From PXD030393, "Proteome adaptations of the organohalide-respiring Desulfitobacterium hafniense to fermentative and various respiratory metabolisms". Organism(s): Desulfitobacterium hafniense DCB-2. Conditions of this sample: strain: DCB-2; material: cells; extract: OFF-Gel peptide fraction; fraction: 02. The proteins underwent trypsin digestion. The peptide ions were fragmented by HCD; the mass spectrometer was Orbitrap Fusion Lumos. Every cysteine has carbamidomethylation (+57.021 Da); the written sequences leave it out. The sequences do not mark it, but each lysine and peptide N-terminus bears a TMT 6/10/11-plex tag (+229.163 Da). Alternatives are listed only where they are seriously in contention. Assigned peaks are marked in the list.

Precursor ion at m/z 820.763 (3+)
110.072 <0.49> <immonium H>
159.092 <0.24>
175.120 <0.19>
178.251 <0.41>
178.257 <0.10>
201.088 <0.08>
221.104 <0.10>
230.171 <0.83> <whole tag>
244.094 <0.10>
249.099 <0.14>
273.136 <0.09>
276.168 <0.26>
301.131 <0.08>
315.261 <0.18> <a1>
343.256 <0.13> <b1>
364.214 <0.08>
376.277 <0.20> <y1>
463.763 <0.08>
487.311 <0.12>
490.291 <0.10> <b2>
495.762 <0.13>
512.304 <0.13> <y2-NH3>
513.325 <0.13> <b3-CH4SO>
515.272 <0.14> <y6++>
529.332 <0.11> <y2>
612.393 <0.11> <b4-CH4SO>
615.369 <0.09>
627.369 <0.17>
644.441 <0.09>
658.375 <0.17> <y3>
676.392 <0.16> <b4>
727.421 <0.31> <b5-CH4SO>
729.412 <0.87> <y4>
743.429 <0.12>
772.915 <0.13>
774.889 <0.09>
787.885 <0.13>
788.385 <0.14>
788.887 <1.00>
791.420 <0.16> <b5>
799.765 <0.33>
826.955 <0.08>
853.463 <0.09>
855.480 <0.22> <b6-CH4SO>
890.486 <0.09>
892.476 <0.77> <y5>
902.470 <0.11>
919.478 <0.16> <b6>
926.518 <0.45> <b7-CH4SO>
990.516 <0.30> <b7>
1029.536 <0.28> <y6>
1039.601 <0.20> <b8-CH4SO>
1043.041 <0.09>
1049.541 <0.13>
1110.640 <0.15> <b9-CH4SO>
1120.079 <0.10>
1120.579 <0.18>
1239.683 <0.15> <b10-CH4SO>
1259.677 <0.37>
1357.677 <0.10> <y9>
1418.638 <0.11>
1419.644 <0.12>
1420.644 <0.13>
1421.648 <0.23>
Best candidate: LM(ox)SVDQALAEQHYAEH(ox)K
Estimated confidence: 0.75
Close rivals: other, probability 0.25
Measured neutral mass: 2459.267 Da